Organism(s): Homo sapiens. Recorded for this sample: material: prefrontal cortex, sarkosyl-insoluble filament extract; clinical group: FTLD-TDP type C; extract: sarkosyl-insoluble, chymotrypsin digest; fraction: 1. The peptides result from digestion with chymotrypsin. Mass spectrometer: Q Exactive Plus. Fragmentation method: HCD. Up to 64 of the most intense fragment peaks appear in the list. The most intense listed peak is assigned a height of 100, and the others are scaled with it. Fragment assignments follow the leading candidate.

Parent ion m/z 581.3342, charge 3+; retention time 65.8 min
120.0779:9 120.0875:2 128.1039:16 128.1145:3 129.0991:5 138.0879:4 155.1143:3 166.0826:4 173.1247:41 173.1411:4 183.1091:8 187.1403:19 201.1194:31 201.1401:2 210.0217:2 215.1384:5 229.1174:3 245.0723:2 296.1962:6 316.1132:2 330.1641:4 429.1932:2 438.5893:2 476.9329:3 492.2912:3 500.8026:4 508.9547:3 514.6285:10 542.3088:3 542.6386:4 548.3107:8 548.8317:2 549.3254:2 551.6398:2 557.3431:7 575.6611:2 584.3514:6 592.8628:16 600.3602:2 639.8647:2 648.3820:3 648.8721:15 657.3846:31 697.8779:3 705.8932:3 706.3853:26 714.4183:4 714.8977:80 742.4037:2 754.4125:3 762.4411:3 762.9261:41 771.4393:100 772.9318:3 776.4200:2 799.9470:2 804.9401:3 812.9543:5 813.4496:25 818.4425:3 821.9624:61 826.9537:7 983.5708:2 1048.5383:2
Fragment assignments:
* 500.8026 = y8++
* 557.3431 = y9++ +I
* 592.8628 = y10++ +A
* 657.3846 = y11++ +E
* 714.8977 = y12++ +D
* 476.9329 = y12+++
* 771.4393 = y13++ +L
* 514.6285 = y13+++
* 821.9624 = y14++ +T
* 548.3107 = y14+++
* 983.5708 = b9
* 492.2912 = b9++
* 548.8317 = y9-NH3++
* 584.3514 = y10-NH3++
* 648.3820 = y11-H2O++
* 648.8721 = y11-NH3++
* 705.8932 = y12-H2O++
* 706.3853 = y12-NH3++
* 762.4411 = y13-H2O++
* 762.9261 = y13-NH3++
* 812.9543 = y14-H2O++
* 813.4496 = y14-NH3++
* 296.1962 = b3-H2O
* 575.6611 = precursor-NH3+++
* 215.1384 = internal-TL
* 229.1174 = internal-LD
* 316.1132 = internal-DEA
* 330.1641 = internal-TLD
* 429.1932 = internal-LDEA
Rank 1: VTLDEAIKITNRRVN
Chance of being right: 99%
Mass error: -2.2 ppm; Share of listed intensity explained: 70%; Bonds covered: 8 of 14; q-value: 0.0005; Protein: V-type proton ATPase subunit D (ATP6V1D, Q9Y5K8); Position in protein: 156-170; Organism: Homo sapiens; Neutral mass: 1740.981 Da; Cleavage: one end was not made by the enzyme; Order taken from the database: K8-I9, T10-N15